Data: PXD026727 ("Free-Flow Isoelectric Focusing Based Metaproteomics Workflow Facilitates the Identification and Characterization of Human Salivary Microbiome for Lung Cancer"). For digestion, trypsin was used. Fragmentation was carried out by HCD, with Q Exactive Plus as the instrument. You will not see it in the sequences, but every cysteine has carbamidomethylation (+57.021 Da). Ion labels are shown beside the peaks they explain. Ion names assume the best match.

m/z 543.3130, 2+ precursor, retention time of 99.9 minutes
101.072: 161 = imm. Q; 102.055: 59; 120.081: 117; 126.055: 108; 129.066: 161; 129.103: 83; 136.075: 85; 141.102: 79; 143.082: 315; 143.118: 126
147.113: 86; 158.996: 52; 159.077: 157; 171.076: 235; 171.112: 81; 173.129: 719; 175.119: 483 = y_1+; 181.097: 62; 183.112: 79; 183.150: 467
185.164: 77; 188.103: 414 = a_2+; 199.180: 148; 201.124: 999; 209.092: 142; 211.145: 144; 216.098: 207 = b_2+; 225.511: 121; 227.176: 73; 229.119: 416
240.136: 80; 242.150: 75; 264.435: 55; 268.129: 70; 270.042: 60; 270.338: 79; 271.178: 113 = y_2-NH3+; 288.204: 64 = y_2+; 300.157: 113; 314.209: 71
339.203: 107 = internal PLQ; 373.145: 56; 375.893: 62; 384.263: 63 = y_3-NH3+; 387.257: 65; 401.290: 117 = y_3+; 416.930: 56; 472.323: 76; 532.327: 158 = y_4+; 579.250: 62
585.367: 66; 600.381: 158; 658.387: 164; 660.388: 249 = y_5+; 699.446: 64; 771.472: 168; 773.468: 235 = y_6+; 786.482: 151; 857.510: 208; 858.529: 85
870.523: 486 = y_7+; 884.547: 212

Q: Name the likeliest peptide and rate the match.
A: NTPLQMLLR
How sure: confident
Alternative assignments: none close

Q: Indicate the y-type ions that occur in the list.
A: y1, y2, y3, y4, y5, y6 and y7.